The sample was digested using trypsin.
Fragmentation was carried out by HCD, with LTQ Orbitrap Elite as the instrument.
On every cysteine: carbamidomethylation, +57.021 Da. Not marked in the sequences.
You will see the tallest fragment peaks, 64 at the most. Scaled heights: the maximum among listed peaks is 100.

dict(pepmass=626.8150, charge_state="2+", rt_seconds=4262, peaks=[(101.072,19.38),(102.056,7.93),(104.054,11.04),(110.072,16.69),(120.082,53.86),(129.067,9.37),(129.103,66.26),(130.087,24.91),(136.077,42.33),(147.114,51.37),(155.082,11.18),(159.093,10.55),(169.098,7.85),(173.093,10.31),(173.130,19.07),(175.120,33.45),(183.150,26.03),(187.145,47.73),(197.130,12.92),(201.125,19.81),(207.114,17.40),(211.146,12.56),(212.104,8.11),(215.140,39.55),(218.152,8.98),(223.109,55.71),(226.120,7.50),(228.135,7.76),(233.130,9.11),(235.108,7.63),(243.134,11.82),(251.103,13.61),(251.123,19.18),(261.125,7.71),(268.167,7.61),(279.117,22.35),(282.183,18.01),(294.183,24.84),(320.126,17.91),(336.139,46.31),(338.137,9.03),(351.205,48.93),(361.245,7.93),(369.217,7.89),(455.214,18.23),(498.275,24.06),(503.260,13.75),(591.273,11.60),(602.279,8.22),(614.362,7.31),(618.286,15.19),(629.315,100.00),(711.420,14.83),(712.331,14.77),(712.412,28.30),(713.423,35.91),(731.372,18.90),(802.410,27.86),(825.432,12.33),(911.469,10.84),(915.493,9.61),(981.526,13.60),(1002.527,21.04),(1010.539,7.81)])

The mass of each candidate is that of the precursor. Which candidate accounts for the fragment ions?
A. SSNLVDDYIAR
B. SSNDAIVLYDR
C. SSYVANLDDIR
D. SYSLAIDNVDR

Answer D: SYSLAIDNVDR. b and y ions matched: 1 for A, 1 for B, 3 for C and 9 for D.

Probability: 99%
Annotation: 136.077 imm(Y) | 175.120 y_1 | 223.109 a_2 | 251.103 b_2 | 320.126 b_3-H2O | 338.137 b_3 | 503.260 y_4 | 618.286 y_5 | 731.372 y_6 | 802.410 y_7 | 915.493 y_8 | 1002.527 y_9